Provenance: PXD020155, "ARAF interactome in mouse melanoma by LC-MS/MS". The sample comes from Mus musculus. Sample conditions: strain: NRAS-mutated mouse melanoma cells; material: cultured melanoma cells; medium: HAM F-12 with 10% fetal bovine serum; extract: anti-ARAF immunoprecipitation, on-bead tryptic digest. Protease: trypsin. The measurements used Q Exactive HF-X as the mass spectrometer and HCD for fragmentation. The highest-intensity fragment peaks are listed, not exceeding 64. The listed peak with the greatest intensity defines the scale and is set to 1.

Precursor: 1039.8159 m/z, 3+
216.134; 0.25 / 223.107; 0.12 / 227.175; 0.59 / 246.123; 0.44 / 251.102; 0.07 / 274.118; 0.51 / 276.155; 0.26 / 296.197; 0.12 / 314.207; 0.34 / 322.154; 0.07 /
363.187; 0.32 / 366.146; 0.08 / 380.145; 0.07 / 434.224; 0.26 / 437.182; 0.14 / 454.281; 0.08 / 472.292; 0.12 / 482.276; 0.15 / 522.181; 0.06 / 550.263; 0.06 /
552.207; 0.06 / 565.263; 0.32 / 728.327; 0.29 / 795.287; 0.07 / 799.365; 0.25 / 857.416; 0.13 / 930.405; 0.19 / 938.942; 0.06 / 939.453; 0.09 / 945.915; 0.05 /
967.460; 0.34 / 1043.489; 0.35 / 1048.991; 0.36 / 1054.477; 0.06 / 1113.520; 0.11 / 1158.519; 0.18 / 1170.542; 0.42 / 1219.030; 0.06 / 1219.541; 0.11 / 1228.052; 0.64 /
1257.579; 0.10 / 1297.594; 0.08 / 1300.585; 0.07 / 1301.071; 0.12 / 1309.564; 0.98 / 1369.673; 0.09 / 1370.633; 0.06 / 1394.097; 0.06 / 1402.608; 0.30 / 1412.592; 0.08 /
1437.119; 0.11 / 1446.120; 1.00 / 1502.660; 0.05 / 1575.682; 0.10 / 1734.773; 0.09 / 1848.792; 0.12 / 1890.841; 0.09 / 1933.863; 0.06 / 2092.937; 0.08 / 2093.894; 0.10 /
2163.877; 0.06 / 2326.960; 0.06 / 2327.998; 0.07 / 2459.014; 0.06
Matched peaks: 1228.052 is y21++, 227.175 is b2, 274.118 is int SW, 246.123 is int SW-CO, 1170.542 is y20++, 1048.991 is y18++, 1043.489 is y9, 314.207 is b3, 967.460 is y17++, 363.187 is y3, 565.263 is y5, 1402.608 is y23++, 728.327 is y6, 434.224 is y4, 276.155 is y2, 216.134 is int SK, 799.365 is y7, 930.405 is y8, 1158.519 is y10, 482.276 is b4-H2O, 437.182 is int SWY, 857.416 is y15++, 296.197 is b3-H2O, 1301.071 is y22-NH3++, 223.107 is int YS-CO, 1219.541 is y21-NH3++, 1113.520 is y19++, 1437.119 is y24-H2O++, 1257.579 is y11, 366.146 is int MAY, 251.102 is int YS, 1300.585 is y22-H2O++, 938.942 is y16++, 522.181 is int YDNE, 550.263 is int ISWY, 1394.097 is y23-NH3++, 552.207 is int SWYD
Suggested sequence: LISWYDNEYGYSNRVVDLMAYMASKE (confident)
PTMs: none | Molecular formula: C140H205N33O44S2 | Bonds covered: 19 of 25 | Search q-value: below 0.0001 | Measured neutral mass: 3116.426 Da | Order taken from the database: W4-Y5, S12-V15, K25-E26